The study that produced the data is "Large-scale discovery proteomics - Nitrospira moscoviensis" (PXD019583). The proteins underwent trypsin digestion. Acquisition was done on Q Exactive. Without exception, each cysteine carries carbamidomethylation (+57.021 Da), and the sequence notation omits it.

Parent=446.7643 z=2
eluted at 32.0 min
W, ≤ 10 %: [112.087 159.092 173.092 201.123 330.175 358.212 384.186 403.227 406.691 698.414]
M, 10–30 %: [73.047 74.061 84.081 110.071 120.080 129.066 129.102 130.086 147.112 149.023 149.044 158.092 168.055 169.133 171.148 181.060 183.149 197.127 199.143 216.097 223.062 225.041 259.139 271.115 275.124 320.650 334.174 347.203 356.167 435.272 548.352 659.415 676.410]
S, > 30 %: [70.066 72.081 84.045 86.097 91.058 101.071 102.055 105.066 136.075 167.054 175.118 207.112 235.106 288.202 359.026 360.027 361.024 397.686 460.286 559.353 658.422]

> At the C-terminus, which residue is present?
Arginine, written R.

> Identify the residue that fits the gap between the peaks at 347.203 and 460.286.
The two peaks differ by 113.083; this matches leucine or isoleucine (L/I), residue mass 113.084.

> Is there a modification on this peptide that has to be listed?
No, none.

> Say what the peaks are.
207.112 [a2+]; 86.097 [immonium L/I]; 136.075 [immonium Y]; 235.106 [b2+]; 72.081 [immonium V]; 175.118 [y1+]; 559.353 [y5+]; 460.286 [y4+]; 658.422 [y6+]; 74.061 [immonium T]; 347.203 [y3+]; 158.092 [y1-NH3+]; 334.174 [b3+]; 259.139 [y2-NH3+]; 112.087 [immonium R-NH3]; 330.175 [y3-NH3+]

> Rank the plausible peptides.
1. AYVVIATR	99%

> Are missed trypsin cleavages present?
No missed sites.

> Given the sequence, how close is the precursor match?
Calculated m/z: 446.7662; error: -4.2 ppm.